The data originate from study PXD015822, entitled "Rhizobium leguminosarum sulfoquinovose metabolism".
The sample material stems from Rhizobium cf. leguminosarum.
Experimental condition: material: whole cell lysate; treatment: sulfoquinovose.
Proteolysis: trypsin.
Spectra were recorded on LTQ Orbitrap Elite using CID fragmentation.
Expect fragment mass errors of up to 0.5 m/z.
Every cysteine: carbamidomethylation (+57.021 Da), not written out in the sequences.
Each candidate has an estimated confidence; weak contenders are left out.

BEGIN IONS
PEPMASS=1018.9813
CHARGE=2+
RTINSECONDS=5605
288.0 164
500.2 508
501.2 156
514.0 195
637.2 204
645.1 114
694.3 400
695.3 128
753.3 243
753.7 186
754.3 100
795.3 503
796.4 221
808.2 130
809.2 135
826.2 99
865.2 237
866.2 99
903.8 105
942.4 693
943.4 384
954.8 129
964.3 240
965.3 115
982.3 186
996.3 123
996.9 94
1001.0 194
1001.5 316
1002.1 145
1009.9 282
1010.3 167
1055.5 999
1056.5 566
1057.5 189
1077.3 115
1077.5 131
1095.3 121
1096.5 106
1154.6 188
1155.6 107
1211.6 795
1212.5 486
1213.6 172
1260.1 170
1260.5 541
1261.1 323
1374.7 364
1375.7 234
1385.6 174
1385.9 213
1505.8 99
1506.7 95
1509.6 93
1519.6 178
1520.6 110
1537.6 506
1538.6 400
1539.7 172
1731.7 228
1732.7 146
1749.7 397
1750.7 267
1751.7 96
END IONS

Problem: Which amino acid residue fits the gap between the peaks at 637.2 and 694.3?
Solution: The peaks are 57.1 apart, matching glycine (G) with residue mass 57.0.

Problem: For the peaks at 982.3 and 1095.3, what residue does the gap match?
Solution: They sit 113.0 apart, and that matches leucine or isoleucine (L/I) (residue mass 113.1).

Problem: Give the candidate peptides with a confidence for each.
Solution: ETWDMYGVLFTGHPDLR
Match confidence: 99%

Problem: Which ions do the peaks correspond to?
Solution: 288.0 y2, 500.2 y4, 501.2 y4 M+1, 637.2 y5, 645.1 b5-H2O, 694.3 y6, 695.3 y6 M+1, 753.3 y13^2, 795.3 y7, 796.4 y7 M+1, 808.2 b6-H2O, 826.2 b6, 865.2 b7-H2O, 866.2 b7-H2O M+1, 903.8 y15^2, 942.4 y8, 943.4 y8 M+1, 964.3 b8-H2O, 965.3 b8-H2O M+1, 982.3 b8, 1009.9 prec-H2O^2, 1055.5 y9, 1056.5 y9 M+1, 1095.3 b9, 1096.5 b9 M+1, 1154.6 y10, 1155.6 y10 M+1, 1211.6 y11, 1212.5 y11 M+1, 1374.7 y12, 1375.7 y12 M+1, 1505.8 y13, 1506.7 y13 M+1, 1509.6 a13, 1519.6 b13-H2O, 1520.6 b13-H2O M+1, 1537.6 b13, 1538.6 b13 M+1, 1731.7 b15-H2O, 1732.7 b15-H2O M+1, 1749.7 b15, 1750.7 b15 M+1

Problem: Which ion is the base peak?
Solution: The peak at m/z 1055.5 is assigned to y9, which represents the last 9 residues (LFTGHPDLR), charge 1+.